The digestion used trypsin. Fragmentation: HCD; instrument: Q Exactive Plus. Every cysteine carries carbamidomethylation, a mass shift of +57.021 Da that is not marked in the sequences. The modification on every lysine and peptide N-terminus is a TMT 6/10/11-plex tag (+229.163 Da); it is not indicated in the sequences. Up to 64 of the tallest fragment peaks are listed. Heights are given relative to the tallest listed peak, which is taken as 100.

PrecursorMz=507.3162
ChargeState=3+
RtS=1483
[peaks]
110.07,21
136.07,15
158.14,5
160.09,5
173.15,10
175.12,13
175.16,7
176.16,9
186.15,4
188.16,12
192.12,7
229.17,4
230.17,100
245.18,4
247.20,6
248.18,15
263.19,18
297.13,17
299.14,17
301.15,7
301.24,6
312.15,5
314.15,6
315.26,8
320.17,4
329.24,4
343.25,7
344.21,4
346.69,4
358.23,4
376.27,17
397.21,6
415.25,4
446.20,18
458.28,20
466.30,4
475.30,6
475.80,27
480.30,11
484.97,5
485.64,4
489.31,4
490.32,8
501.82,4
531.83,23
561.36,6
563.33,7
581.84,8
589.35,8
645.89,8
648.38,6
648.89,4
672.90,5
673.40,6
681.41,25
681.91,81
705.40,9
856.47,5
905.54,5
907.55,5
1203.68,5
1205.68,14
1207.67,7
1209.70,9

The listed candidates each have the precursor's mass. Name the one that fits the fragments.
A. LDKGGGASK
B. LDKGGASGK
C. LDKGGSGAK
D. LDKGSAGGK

(D)

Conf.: high, 99%
Fragment ions:
* 376.27 = y1
* 490.32 = y3
* 561.36 = y4
* 648.38 = y5
* 705.40 = y6
* 531.83 = y7++
* 589.35 = y8++
* 343.25 = b1
* 458.28 = b2
* 480.30 = b5++
* 315.26 = a1
* 230.17 = whole tag